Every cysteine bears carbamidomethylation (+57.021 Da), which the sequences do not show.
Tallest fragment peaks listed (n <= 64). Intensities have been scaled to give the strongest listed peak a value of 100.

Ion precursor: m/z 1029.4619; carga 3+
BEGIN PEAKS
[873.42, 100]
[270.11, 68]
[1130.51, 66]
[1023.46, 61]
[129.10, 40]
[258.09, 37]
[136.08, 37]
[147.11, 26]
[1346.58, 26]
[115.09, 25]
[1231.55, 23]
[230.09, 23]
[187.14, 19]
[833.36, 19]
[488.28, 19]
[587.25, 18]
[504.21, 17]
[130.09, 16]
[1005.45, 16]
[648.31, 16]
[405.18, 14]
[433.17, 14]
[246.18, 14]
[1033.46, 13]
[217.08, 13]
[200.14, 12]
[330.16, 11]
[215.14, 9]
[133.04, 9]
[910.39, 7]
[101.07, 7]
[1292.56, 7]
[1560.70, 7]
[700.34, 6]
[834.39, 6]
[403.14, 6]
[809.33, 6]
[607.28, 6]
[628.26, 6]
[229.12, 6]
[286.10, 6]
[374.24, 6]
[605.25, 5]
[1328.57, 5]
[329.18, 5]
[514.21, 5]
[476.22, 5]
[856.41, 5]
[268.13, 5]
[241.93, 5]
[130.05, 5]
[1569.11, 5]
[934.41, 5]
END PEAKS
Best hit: AKEYDSDTIPGDYATLDTPCPQCGGQVK
Confidence: 0.99
Mods: only the fixed ones
Share of listed intensity explained: 87%
Bonds covered: 19 of 27
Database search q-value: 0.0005
Precursor neutral mass: 3085.364 Da
Residues the ladder does not order: A1-K2, Y4-D5, S6-D7, P10-D12, Y13-A14, T15-L16, P21-Q22
Interpreted peaks:
147.11: y(1)
246.18: y(2)
374.24: y(3)
488.28: y(5)
648.31: y(6)
873.42: y(8)
1033.46: y(9)
1130.51: y(10)
1231.55: y(11)
1346.58: y(12)
1560.70: y(14)
200.14: b(2)
329.18: b(3)
607.28: b(5)
809.33: b(7)
405.18: b(7)++
910.39: b(8)
1023.46: b(9)
1292.56: b(12)
1328.57: b(24)++
129.10: y(1)-H2O
130.09: y(1)-NH3
856.41: y(8)-NH3
1005.45: b(9)-H2O
187.14: int. TI-CO
215.14: int. TI
217.08: int. DT
229.12: int. LD
230.09: int. PC-CO
258.09: int. PC
270.11: int. PGD
330.16: int. DTI
403.14: int. QCGG
433.17: int. PGDY
504.21: int. PGDYA
605.25: int. PGDYAT
628.26: int. PQCGGQ
101.07: Q immonium
133.04: C(cam) immonium
136.08: Y immonium

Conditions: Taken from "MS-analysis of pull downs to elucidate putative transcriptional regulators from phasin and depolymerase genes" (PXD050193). Taxonomy: Cupriavidus necator H16. The sample: strain: Re2058/pCB113 (derived from H16); material: promoter pull-down eluate from crude protein extract; medium: mineral salts medium with canola oil and urea; treatment: promoter DNA pull-down. Enzyme used for proteolysis: trypsin. Instrument: Q Exactive HF. Peaks come from MaxQuant's processed lists, in which most multiply charged fragments are given as 1+.